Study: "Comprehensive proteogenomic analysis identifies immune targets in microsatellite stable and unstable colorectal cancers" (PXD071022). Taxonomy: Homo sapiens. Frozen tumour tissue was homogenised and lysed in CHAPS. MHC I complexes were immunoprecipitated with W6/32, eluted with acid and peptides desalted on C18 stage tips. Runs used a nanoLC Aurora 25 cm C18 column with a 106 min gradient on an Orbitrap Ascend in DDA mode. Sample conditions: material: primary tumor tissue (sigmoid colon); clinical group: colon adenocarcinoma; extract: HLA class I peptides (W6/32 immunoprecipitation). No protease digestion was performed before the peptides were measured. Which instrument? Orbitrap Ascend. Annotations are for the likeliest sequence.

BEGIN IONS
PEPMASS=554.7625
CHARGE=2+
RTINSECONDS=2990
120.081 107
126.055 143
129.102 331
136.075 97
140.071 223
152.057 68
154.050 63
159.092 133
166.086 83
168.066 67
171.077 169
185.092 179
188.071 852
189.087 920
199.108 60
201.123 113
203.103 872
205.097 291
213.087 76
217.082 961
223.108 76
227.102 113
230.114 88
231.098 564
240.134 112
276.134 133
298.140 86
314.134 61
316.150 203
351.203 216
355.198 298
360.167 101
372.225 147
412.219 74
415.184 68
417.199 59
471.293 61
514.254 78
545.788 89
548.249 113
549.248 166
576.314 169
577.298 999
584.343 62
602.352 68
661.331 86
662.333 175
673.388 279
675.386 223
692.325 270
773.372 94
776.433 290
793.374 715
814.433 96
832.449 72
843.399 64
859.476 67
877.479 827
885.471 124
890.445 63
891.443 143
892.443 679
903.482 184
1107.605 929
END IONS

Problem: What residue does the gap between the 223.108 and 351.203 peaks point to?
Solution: The gap equals 128.095 and corresponds to lysine (K), which has a residue mass of 128.095.

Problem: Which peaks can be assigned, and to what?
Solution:
166.086,y1 +F
223.108,y2 +G
351.203,y3 +K
577.298,y5 +PE
692.325,y6 +D
793.374,y7 +T
892.443,y8 +V
217.082,b2 +SE
316.150,b3 +V
417.199,b4 +T
298.140,b3-18
189.087,a2
314.134,int TDP
355.198,int PEK
412.219,int PEKG
120.081,immonium F

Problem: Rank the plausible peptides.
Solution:
1) SEVTDPEKGF (99%)
Probably mixed in: TETTVKTAAW (2+, m/z 554.29): y1 205.097, b2 231.098, y2 276.134, y5 576.314, y6 675.386, y7 776.433, y8 877.479, b9 903.482